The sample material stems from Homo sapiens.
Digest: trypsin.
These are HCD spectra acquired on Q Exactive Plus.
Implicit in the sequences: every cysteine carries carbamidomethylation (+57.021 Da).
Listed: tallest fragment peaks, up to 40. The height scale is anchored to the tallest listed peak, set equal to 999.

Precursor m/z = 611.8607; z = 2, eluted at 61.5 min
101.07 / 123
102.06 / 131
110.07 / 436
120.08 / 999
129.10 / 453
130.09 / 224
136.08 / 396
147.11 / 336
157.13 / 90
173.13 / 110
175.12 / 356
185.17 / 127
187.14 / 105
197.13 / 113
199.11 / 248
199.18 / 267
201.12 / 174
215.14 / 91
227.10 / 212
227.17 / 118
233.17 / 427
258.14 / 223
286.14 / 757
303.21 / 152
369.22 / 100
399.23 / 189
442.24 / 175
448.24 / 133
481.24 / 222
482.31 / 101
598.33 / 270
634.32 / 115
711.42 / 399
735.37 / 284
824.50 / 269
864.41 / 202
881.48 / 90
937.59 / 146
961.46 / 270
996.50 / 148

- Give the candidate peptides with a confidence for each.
  DGLLIIGVHSAK, almost certain, 99%

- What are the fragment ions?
  286.14 -> b3, 129.10 -> y1-18, 110.07 -> Imm-H, 711.42 -> y7, 147.11 -> y1, 598.33 -> y6, 824.50 -> y8, 130.09 -> y1-17, 258.14 -> a3, 399.23 -> b4, 442.24 -> y4, 201.12 -> y2-17, 937.59 -> y9
Probably mixed in: LFPETWTAEK/2 at m/z 611.31, with 448.24 -> y4, 634.32 -> y5, 735.37 -> y6, 864.41 -> y7, 961.46 -> y8